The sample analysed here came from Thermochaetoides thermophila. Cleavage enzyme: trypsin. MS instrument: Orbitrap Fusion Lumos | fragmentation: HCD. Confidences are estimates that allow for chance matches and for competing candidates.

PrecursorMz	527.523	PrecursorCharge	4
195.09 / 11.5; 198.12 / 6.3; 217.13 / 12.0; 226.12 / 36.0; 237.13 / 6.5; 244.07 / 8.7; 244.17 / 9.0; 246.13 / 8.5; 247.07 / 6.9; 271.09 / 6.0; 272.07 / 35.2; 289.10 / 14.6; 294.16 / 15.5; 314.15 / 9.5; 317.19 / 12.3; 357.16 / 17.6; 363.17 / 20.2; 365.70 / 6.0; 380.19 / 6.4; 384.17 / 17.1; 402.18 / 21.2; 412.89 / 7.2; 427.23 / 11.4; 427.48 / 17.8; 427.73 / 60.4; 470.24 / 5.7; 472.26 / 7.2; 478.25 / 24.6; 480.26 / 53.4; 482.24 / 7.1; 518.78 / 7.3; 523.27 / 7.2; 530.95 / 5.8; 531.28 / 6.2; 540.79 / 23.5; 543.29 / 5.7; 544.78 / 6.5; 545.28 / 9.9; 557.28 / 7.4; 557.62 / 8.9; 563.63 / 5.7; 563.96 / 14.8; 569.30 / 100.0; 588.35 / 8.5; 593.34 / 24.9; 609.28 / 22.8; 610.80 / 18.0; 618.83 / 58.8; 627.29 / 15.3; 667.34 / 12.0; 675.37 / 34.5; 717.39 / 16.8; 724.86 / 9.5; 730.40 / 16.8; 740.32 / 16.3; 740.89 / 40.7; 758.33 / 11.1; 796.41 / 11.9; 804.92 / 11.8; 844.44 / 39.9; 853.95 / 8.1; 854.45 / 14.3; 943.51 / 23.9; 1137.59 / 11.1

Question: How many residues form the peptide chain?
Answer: The peptide is 18 residues long.

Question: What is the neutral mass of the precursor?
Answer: In daltons, 2106.063, from (m/z − 1.00728) × 4.

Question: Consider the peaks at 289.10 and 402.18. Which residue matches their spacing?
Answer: A difference of 113.08 is observed; it matches leucine or isoleucine (L/I), residue mass 113.08.

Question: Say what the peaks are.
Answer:
317.19 → y3 +AAR
480.26 → y4 +Y
593.34 → y5 +L
730.40 → y6 +H
365.70 → y6^2+
844.44 → y7 +N
943.51 → y8 +V
472.26 → y8^2+
540.79 → y9^2+ +H
1137.59 → y10 +G
569.30 → y10^2+
618.83 → y11^2+ +V
412.89 → y11^3+
675.37 → y12^2+ +L
740.89 → y13^2+ +M
804.92 → y14^2+ +Q
427.23 → y15^4+ +P
289.10 → b2 +QC[Carbamidomethyl]
402.18 → b3 +I
627.29 → b5 +PQ
758.33 → b6 +M
796.41 → y14-NH3^2+
271.09 → b2-H2O
272.07 → b2-NH3
384.17 → b3-H2O
609.28 → b5-H2O
740.32 → b6-H2O
523.27 → parent-NH3^4+
195.09 → int. GH
198.12 → int. PQ-CO
226.12 → int. PQ
237.13 → int. HV
294.16 → int. VGH
357.16 → int. PQM
470.24 → int. IPQM
427.48 → y15^4+ iso1

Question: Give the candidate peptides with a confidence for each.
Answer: QC[Carbamidomethyl]IPQMLVGHVNHLYAAR
ID confidence: 99%